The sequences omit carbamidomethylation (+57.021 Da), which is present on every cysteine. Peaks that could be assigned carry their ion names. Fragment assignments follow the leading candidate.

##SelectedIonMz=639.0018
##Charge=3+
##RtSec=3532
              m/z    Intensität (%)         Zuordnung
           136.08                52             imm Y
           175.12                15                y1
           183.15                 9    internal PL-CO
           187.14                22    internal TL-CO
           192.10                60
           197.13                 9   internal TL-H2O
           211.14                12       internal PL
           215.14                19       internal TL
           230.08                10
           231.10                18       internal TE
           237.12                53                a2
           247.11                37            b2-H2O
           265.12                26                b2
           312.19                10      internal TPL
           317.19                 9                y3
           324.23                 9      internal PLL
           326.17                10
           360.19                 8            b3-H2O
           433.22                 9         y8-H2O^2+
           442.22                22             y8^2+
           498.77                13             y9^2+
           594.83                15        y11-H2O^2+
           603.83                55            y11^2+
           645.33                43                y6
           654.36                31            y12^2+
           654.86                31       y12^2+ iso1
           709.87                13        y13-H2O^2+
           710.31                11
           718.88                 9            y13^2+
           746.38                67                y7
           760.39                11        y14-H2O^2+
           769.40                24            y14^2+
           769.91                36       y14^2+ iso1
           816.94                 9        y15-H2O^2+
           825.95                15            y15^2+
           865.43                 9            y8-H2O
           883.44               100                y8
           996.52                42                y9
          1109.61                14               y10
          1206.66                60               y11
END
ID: YTLTETPLLHTAQEAAR, 99%
PTMs: none
Elemental formula: C84H135N23O28
Precursor error: -0.6 ppm
Bonds covered: 12 of 16
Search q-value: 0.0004
Protein: Nebulin (Neb, A0A571BF58)
Taxon: Mus musculus
Neutral mass: 1913.984 Da
Residues the ladder does not order: Y1-T2, A12-E14

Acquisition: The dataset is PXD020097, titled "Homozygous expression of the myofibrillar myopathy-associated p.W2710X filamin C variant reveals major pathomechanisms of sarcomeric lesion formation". The sample derives from Mus musculus. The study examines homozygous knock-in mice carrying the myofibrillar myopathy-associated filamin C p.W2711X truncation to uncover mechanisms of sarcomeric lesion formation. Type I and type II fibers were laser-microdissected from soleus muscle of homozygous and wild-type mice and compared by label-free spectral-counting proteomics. Recorded for this sample: material: soleus muscle fiber sarcoplasm, laser-microdissected; extract: tryptic digest. The protease used was trypsin. Tandem mass spectra were obtained on Q Exactive.